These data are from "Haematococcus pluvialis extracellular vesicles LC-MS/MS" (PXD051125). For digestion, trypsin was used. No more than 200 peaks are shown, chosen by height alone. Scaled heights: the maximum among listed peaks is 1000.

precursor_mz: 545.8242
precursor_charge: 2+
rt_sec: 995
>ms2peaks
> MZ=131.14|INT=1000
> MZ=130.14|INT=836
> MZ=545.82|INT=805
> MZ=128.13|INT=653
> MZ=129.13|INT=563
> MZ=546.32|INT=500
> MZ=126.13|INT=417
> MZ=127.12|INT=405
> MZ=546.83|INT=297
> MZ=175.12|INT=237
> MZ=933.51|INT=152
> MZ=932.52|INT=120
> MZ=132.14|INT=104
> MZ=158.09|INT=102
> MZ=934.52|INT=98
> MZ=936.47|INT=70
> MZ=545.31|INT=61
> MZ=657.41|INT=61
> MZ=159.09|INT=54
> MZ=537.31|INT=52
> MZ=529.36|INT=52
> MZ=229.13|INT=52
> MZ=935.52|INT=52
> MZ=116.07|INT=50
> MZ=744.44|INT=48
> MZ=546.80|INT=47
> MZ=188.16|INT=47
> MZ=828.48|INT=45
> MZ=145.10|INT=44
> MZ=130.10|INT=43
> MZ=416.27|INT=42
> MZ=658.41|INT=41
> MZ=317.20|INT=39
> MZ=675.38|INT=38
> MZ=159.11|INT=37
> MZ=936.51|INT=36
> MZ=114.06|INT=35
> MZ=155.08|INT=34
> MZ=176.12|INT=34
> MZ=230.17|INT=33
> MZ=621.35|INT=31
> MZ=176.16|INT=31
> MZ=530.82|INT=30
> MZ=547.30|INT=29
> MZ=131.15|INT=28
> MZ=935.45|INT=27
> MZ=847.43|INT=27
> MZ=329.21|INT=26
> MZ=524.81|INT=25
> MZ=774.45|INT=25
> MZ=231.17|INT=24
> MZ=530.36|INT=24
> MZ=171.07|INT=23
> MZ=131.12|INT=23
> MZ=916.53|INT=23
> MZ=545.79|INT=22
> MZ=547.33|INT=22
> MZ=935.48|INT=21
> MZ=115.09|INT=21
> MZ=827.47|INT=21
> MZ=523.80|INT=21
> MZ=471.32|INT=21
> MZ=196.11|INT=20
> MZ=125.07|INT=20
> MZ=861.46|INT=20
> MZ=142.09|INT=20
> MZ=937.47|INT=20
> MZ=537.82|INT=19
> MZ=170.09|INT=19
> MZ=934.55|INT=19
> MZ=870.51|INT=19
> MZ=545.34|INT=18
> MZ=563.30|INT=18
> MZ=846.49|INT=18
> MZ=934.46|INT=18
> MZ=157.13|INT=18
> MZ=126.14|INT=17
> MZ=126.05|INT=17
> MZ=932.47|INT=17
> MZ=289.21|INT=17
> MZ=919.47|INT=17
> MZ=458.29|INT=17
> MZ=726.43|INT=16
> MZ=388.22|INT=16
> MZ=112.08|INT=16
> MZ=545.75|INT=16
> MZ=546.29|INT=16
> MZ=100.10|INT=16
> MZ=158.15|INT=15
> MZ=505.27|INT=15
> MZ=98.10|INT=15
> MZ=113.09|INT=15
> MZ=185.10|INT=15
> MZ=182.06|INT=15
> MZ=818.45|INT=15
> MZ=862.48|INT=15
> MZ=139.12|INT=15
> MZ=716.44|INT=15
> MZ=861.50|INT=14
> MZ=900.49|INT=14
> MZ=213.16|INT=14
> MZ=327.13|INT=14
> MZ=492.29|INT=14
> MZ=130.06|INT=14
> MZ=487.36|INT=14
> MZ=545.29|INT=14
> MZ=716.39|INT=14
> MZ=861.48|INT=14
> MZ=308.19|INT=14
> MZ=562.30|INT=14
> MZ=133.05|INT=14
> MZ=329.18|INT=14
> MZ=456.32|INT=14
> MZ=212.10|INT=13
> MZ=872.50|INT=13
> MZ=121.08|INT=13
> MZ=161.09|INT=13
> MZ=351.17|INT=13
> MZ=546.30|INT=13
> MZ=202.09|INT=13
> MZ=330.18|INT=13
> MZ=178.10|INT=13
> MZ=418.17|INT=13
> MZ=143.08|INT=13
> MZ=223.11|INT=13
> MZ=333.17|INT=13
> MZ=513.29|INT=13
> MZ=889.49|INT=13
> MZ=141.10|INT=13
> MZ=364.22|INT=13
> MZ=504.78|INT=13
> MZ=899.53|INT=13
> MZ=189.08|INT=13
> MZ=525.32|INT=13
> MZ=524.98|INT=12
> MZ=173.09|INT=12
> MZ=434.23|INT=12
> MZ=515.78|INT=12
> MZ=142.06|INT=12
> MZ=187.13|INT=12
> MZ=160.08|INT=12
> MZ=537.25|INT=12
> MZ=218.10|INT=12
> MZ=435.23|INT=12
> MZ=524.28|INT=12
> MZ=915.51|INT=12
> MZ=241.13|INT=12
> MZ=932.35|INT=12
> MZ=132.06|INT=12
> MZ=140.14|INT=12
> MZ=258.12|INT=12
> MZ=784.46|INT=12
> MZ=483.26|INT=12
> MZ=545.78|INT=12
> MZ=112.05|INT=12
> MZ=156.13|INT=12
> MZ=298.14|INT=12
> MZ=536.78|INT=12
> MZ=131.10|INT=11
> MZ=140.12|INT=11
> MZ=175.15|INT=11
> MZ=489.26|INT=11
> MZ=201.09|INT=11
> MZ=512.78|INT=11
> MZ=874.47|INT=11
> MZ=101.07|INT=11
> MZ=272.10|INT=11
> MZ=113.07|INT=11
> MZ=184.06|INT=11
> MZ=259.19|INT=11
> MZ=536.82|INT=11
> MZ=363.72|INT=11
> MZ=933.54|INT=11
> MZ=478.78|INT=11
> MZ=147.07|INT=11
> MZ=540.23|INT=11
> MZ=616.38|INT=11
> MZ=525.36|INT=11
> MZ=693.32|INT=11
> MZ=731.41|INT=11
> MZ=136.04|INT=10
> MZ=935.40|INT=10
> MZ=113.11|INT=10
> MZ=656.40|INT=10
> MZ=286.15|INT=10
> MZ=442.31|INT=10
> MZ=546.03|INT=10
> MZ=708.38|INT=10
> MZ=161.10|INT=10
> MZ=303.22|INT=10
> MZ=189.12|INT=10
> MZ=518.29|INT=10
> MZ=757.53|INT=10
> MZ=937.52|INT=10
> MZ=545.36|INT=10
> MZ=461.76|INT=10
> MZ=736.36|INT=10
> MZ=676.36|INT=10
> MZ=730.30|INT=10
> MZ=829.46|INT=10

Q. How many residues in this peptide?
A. 8 residues in total.

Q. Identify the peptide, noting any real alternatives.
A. (tmt)-SVLQSTAR (good)

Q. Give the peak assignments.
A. y1 at 175.12, y4 at 434.23, y6 at 675.38, y7 at 774.45, b1 at 317.20, b2 at 416.27, b3 at 529.36, b4 at 657.41, b5 at 744.44, b7 at 916.53, y1-NH3 at 158.09, y2-NH3 at 229.13, y3-NH3 at 330.18, b5-H2O at 726.43, b6-H2O at 827.47, a1 at 289.21, precursor-H2O 2+ at 536.82, precursor-NH3 2+ at 537.31, precursor 2+ at 545.82, internal-LQS at 329.18, intact tag at 230.17, reporter ion at 126.13, reporter ion at 127.12, reporter ion at 128.13, reporter ion at 129.13, reporter ion at 130.14, reporter ion at 131.14, reporter ion at 131.15, reporter ion M+1 at 132.14, y1 M+1 at 176.12, b3 M+1 at 530.36, precursor-NH3 2+ M+1 at 537.82

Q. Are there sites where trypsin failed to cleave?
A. No missed sites.

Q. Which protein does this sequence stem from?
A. PX domain-containing protein (HaLaN_12170, A0A699Z1F3, Haematococcus lacustris), residues 28 to 35.

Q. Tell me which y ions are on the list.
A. y1, y4, y6 and y7.

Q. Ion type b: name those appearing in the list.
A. b1, b2, b3, b4, b5 and b7.